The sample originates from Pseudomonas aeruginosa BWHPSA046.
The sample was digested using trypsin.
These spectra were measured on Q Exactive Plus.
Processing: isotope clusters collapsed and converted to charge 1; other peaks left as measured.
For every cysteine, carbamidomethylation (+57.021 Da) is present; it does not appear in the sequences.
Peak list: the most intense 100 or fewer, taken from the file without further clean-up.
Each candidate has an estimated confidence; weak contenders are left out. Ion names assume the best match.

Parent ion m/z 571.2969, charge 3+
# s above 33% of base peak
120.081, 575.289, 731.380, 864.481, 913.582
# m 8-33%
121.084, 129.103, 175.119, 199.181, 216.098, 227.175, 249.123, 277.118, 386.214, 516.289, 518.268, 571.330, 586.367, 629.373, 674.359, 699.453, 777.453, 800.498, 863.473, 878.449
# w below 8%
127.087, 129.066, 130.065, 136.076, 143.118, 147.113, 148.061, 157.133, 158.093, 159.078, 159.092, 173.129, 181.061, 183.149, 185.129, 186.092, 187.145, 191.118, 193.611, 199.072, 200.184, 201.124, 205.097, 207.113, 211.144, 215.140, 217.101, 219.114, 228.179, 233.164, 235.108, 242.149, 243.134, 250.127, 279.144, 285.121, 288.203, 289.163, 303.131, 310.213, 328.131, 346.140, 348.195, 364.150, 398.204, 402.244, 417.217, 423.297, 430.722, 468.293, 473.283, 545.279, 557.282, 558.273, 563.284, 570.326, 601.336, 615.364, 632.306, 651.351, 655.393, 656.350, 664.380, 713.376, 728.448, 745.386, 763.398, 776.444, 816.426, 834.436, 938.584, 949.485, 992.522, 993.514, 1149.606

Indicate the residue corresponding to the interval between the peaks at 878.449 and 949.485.
The difference is 71.036, which corresponds to alanine (A), residue mass 71.037.

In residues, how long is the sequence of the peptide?
16 residues long.

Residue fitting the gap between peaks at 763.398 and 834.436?
gap=71.038; residue=alanine (A); residue mass=71.037

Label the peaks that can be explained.
175.119: y1 +R
289.163: y2 +N
417.217: y3 +Q
518.268: y4 +T
575.289: y5 +G
674.359: y6 +V
731.380: y7 +G
878.449: y8 +F
949.485: y9 +A
1149.606: y11 +SL
216.098: b2 +SQ
303.131: b3 +S
563.284: b5 +LF
763.398: b7 +SL
834.436: b8 +A
158.093: y1-NH3
557.282: y5-H2O
279.144: y5-H2O++
656.350: y6-H2O
713.376: y7-H2O
430.722: y8-H2O++
199.072: b2-NH3
285.121: b3-H2O
398.204: b4-H2O
632.306: b6-H2O
745.386: b7-H2O
816.426: b8-H2O
157.133: int(LA-CO)
159.078: int(GT)
173.129: int(SL-CO)
185.129: int(LA)
191.118: int(AF-CO)
201.124: int(SL)
205.097: int(FG)
207.113: int(FS-CO)
219.114: int(AF)
235.108: int(FS)
348.195: int(SLF)
120.081: imm. F
121.084: imm. F M+1
217.101: b2 M+1

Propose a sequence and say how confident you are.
{"SQSLFSLAFGVGTQNR": "very strong, 99%"}

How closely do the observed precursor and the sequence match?
The m/z should be 571.2969 in theory, so the error is 0.0 ppm.

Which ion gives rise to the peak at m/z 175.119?
Peak at m/z 175.119, assigned y1: the last residue (R), charge 1+.

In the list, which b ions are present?
b2, b3, b5, b7 and b8.

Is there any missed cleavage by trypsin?
No missed sites.